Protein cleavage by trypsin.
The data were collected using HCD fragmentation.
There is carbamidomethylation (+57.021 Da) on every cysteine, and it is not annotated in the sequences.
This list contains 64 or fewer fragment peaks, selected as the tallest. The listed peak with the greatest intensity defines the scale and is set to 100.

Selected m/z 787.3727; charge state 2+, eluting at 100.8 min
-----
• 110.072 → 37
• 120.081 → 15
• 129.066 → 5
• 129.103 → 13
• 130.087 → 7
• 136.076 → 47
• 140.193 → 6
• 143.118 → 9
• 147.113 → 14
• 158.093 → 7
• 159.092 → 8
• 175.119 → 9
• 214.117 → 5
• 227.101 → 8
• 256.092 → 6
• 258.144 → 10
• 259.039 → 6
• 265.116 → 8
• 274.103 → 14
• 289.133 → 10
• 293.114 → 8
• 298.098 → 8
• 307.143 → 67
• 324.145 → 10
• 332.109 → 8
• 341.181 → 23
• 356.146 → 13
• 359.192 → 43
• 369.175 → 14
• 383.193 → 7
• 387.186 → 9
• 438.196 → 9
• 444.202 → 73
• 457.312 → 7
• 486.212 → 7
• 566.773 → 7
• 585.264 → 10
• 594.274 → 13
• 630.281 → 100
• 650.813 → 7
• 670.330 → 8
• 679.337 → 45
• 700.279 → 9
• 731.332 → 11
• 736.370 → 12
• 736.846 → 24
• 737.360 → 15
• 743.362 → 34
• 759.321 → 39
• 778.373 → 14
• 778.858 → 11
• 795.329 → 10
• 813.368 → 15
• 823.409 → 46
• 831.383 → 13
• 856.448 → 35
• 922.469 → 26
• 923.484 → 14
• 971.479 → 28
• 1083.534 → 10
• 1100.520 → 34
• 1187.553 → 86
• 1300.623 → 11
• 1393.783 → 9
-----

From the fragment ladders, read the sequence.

The precursor ion at m/z 787.3727 carries charge 2+, so its neutral mass is 1572.731 Da.

Reading from the C-terminal end, the y series starts at water plus a proton (19.018):
y1 147.113: +128.095 = K
y2 307.143: +160.030 = C(+57.02)
y3 444.202: +137.059 = H
y4 630.281: +186.079 = W
y5 743.362: +113.081 = L/I
y6 856.448: +113.086 = L/I
y7 971.479: +115.031 = D
y8 1100.520: +129.041 = E
y9 1187.553: +87.033 = S
y10 1300.623: +113.070 = L/I
Interval from the last y ion to the full peptide (MH+): 273.12 = possibly C(+57.02) + L/I, or S + W

The b series is read from the N-terminus and starts from a proton (1.007):
b? 274.103: +273.096 = possibly C(+57.02) + L/I, or S + W
b? 387.186: +113.083 = L/I
b? 831.383: +444.197 = a stretch of undetermined residues

Result: [273.096]LSEDLLWHCK, incomplete where a mass is shown. L stands for leucine or isoleucine, which have the same mass.

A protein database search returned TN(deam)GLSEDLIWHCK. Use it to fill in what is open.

TN(deam)G accounts for the 273.096 gap (calc. 273.096).
Peptide mass: 1572.724 Da (calculated).

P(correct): 0.99
Assignments:
Imm-H	110.07
y1-H2O+	129.10
y1-NH3+	130.09
y1+	147.11
Imm-W	159.09
b3-H2O+	256.09
internal GLS	258.14
b3+	274.10
y2-H2O+	289.13
internal HC	298.10
y2+	307.14
internal WH	324.15
internal SED	332.11
a4+	359.19
b4-H2O+	369.18
b4+	387.19
y3+	444.20
y9-H2O++	585.26
y9++	594.27
y4+	630.28
y10++	650.81
y11-H2O++	670.33
y11++	679.34
b7-H2O+	700.28
y12++	736.85
y5+	743.36
parent-H2O++	778.37
parent-NH3++	778.86
b8-H2O+	813.37
b8+	831.38
y6+	856.45
y7+	971.48
y8+	1100.52
y9+	1187.55
y10+	1300.62